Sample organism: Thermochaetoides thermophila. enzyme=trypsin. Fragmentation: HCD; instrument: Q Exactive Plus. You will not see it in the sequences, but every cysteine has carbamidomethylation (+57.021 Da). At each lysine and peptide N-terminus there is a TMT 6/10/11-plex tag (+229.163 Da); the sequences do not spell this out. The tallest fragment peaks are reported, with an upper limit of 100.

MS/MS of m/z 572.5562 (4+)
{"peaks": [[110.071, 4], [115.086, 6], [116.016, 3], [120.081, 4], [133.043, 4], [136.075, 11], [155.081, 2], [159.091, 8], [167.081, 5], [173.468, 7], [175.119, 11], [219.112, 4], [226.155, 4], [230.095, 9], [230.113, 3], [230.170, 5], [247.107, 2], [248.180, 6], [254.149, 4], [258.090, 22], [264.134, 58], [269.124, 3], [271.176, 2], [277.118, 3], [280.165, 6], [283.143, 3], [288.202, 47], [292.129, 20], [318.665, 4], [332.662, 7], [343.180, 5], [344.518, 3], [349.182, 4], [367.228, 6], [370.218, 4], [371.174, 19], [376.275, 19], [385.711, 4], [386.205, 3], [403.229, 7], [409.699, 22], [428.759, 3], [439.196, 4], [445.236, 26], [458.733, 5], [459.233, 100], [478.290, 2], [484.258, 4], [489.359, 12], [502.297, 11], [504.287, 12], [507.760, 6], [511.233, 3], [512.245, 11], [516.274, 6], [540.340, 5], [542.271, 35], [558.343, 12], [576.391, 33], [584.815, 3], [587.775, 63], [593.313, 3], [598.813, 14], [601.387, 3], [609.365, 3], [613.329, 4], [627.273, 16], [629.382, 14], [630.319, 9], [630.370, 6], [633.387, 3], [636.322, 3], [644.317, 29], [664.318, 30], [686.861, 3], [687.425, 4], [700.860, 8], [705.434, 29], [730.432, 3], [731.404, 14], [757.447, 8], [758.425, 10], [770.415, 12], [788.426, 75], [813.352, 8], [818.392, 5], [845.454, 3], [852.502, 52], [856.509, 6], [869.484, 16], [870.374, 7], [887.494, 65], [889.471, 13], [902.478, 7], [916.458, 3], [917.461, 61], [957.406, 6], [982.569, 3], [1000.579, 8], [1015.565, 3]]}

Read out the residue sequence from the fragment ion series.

The uncharged mass of the precursor at m/z 572.5562 (4+) is 2286.196 Da.

For the y series, read from the C-terminus and start from water plus a proton (19.018):
y1 175.119: +156.101 = R
y2 288.202: +113.083 = L/I
y3 403.229: +115.027 = D
y4 502.297: +99.068 = V
y6 731.404: +229.107 = a gap, perhaps Q + T
y7 788.426: +57.022 = G
y8 887.494: +99.068 = V
y9 1000.579: +113.085 = L/I
From the final y ion to the full peptide (MH+): 1286.62 = a stretch that the mass alone does not identify

Starting from a proton (1.007), the b series reads from the N-terminus:
b1 367.228: +366.221 = H with the terminal +229.16
b2 504.287: +137.059 = H
b3 664.318: +160.031 = C(+57.02)
b5 818.392: +154.074 = a gap, perhaps G + P
b6 917.461: +99.069 = V

Between the cleavages of b 917.461 and y 1000.579, by the precursor mass: 370.17 = a stretch that the mass alone does not identify

That gives HHC[154.074]V[370.17]LVG[229.107]VDLR; these steps do not settle the rest. Leu and Ile weigh the same, so both are written L.

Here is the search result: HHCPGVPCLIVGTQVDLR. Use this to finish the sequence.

154.074: PG, 154.074 by calculation
370.17: PC[Carbamidomethyl]L, 370.167 by calculation
229.107: TQ, 229.106 by calculation
Peptide mass: 2286.193 Da (calculated).

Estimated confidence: firm
Annotated peaks:
| m/z | ion |
|---|---|
| 175.12 | y1 |
| 288.20 | y2 |
| 403.23 | y3 |
| 502.30 | y4 |
| 731.40 | y6 |
| 788.43 | y7 |
| 887.49 | y8 |
| 1000.58 | y9 |
| 367.23 | b1 |
| 504.29 | b2 |
| 664.32 | b3 |
| 332.66 | b3^2+ |
| 818.39 | b5 |
| 409.70 | b5^2+ |
| 917.46 | b6 |
| 459.23 | b6^2+ |
| 507.76 | b7^2+ |
| 587.78 | b8^2+ |
| 644.32 | b9^2+ |
| 700.86 | b10^2+ |
| 271.18 | y2-17 |
| 386.21 | y3-17 |
| 613.33 | y5-17 |
| 770.42 | y7-18 |
| 385.71 | y7-18^2+ |
| 869.48 | y8-18 |
| 982.57 | y9-18 |
| 636.32 | a3 |
| 889.47 | a6 |
| 155.08 | int. PG |
| 230.10 | int. CP-28 |
| 230.11 | int. TQ |
| 254.15 | int. PGV |
| 258.09 | int. CP |
| 371.17 | int. PCL |
| 484.26 | int. PCLI |
| 511.23 | int. PGVPC |
| 110.07 | immonium H |
| 133.04 | immonium C(cam) |
| 230.17 | cleaved tag |